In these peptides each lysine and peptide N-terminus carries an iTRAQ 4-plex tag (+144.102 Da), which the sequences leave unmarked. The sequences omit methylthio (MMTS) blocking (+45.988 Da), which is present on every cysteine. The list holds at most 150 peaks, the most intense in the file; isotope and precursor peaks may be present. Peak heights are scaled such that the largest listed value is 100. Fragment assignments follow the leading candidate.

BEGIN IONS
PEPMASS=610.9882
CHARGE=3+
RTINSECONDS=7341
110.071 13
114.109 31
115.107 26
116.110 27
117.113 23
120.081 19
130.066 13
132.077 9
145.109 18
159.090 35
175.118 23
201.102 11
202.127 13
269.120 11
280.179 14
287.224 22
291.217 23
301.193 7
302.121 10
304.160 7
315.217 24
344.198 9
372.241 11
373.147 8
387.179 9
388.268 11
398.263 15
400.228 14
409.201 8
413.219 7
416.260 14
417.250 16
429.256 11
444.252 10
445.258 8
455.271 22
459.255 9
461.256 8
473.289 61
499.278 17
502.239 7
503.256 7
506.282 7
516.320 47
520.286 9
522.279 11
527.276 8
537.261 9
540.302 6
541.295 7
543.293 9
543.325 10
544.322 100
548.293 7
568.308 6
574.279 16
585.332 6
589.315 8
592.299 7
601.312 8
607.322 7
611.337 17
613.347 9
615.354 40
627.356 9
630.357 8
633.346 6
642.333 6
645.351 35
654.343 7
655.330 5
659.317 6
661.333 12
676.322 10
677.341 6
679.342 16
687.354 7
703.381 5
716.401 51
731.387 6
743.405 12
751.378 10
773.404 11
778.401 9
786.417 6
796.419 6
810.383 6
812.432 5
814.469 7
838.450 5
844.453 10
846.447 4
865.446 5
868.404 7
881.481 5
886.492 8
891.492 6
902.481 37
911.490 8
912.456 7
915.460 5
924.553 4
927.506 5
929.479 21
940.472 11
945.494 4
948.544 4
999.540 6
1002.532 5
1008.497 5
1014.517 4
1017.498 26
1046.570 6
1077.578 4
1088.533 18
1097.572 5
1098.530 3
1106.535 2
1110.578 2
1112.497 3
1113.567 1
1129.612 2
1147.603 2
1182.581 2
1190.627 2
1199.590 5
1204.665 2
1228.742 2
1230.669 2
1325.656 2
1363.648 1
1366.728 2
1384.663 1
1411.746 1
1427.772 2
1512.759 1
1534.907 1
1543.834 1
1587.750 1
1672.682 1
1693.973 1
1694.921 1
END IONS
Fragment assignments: y1 175.118; y2 304.160; y3 417.250; y4 516.320; y5 645.351; y6 716.401; y7 902.481; y8 1017.498; y9 1088.533; b1 202.127; b2 315.217; b3 416.260; b4 473.289; b5 544.322; b6 615.354; b7 743.405; b8 814.469; b9 929.479; y4-NH3 499.278; y5-H2O 627.356; y10-NH3 1199.590; b4-H2O 455.271; b9-NH3 912.456; b10-NH3 1098.530; a2 287.224; a3 388.268; internal ADW 373.147; immonium W 159.090; intact tag 145.109; reporter ion 114.109; reporter ion 115.107; reporter ion 116.110; reporter ion 117.113
Matches:
* GITGAAQADWAEVLER (confidence 99%)
Precursor error: +1.9 ppm | Matched intensity: 52%

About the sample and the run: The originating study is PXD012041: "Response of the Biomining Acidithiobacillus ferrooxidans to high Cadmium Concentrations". Sampled organism(s): Acidithiobacillus ferrooxidans ATCC 53993. Sample details: strain: ATCC 53993; material: cells; itraq mix: control (114), adapted to 100 mM CdSO4 (115), 60 min shock in 75 mM CdSO4 (116). The enzyme used for digestion was trypsin. For these measurements the instrument was TripleTOF 5600.